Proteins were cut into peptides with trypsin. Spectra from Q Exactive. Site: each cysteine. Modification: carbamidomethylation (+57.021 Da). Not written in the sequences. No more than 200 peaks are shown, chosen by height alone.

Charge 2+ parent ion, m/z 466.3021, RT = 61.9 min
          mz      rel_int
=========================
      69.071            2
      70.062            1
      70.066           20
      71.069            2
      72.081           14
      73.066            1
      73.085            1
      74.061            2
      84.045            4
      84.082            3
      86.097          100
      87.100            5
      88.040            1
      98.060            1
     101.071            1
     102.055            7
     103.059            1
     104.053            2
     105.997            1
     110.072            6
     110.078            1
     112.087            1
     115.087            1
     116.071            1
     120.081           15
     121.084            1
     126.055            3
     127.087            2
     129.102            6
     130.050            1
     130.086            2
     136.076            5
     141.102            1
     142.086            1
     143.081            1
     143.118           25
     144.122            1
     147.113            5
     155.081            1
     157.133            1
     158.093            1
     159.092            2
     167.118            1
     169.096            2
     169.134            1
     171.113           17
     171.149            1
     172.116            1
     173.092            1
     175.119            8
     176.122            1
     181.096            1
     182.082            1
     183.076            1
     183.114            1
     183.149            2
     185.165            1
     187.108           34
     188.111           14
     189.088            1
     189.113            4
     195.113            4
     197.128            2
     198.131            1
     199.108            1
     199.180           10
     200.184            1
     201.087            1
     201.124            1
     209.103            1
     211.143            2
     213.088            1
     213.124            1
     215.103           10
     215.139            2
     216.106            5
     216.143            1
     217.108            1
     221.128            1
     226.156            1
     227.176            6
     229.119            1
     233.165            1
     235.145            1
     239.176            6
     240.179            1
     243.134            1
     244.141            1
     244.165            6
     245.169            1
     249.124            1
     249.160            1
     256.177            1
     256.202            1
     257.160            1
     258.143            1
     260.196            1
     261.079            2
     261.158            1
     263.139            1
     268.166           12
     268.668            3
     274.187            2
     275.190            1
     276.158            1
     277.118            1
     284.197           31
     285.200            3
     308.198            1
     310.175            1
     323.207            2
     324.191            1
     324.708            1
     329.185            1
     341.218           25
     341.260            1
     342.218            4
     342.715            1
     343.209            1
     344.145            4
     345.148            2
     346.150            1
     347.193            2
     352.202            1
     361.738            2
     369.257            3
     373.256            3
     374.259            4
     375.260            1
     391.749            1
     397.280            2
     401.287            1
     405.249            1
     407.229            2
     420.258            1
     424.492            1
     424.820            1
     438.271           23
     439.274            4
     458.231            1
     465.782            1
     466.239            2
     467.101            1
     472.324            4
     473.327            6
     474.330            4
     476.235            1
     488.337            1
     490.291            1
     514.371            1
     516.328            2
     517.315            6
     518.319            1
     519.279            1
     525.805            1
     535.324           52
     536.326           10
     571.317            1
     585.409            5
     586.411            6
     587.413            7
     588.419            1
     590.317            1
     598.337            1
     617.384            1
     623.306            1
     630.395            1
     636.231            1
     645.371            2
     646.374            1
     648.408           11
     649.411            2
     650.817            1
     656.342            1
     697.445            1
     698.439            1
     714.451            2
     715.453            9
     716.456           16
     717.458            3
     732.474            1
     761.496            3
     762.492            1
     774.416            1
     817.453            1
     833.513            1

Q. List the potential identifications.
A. GLILPPPPK [99%]

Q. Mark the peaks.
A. [(70.066, "immonium P"), (71.069, "immonium P iso1"), (84.082, "immonium K-NH3"), (86.097, "immonium L/I"), (87.100, "immonium L/I iso1"), (129.102, "y1-H2O"), (130.086, "y1-NH3"), (143.118, "a2"), (144.122, "a2 iso1"), (147.113, "y1"), (167.118, "int PP-CO"), (171.113, "b2"), (172.116, "b2 iso1"), (183.149, "int LP-CO"), (195.113, "int PP"), (199.180, "int LI-CO"), (200.184, "int LI-CO iso1"), (211.143, "int LP"), (226.156, "y2-H2O"), (227.176, "int LI"), (244.165, "y2"), (245.169, "y2 iso1"), (256.202, "a3"), (268.166, "y5^2+"), (268.668, "y5^2+ iso1"), (284.197, "b3"), (285.200, "b3 iso1"), (308.198, "int LPP"), (323.207, "y3-H2O"), (324.191, "y3-NH3"), (324.708, "y6^2+"), (341.218, "y3"), (342.218, "y3 iso1"), (397.280, "b4"), (405.249, "int LPPP"), (420.258, "y4-H2O"), (438.271, "y4"), (439.274, "y4 iso1"), (535.324, "y5"), (536.326, "y5 iso1"), (648.408, "y6"), (649.411, "y6 iso1"), (761.496, "y7"), (762.492, "y7 iso1")]
Probably co-isolated: DVELVVVR (2+, m/z 464.77): y1 175.119, b2 215.103, y2 274.187, b3 344.145, y3 373.256, y4 472.324, y5 585.409, y6 714.451